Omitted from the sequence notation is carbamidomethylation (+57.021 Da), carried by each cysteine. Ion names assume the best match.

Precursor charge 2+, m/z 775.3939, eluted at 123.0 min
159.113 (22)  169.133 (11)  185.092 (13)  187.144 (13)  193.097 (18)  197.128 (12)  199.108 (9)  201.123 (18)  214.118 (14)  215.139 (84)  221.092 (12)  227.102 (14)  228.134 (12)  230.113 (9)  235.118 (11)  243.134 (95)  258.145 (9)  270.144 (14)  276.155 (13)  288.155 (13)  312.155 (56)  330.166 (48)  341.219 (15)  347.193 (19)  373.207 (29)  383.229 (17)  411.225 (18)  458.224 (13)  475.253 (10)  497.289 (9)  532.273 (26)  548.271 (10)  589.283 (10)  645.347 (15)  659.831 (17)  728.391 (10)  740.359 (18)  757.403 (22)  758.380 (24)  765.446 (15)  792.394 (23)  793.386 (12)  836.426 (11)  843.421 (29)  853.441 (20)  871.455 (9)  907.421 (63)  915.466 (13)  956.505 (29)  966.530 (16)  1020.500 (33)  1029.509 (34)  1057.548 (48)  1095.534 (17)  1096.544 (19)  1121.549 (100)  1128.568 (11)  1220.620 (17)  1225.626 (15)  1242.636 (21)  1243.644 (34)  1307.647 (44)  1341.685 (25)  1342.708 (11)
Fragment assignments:
mz,ion
1121.549,y10
243.134,b2
215.139,a2
907.421,y8
312.155,b3-H2O
1057.548,y10-CH4SO
330.166,b3
1307.647,y12
1020.500,y9
843.421,y8-CH4SO
956.505,y9-CH4SO
532.273,y5
792.394,y7
347.193,y3
411.225,b4-H2O
201.123,VT internal
1220.620,y11
270.144,SVT-H2O internal
458.224,y4-NH3
276.155,y2
288.155,SVT internal
475.253,y4
728.391,y7-CH4SO
258.145,y2-H2O
Best match: LESVTLDM(ox)LGQAEK
ID confidence: 0.99
Monoisotopic mass: 1548.7705 Da
Precursor mass error: +1.8 ppm
Matched intensity: 57%
Bonds covered: 10 of 13
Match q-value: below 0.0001
Order not fixed by the main ion series: L1-E2, M8-L9, E13-K14

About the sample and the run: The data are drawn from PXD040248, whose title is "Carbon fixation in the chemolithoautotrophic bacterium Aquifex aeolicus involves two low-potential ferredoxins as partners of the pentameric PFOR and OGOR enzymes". The sample comes from Aquifex aeolicus. Experimental condition: strain: VF5; material: cells; medium: SME mineral medium with thiosulfate under H2/CO2; time: late exponential phase; extract: total protein extract (5% SDS), S-Trap digestion. The protease used was trypsin. MS/MS on Q Exactive, fragmentation by HCD.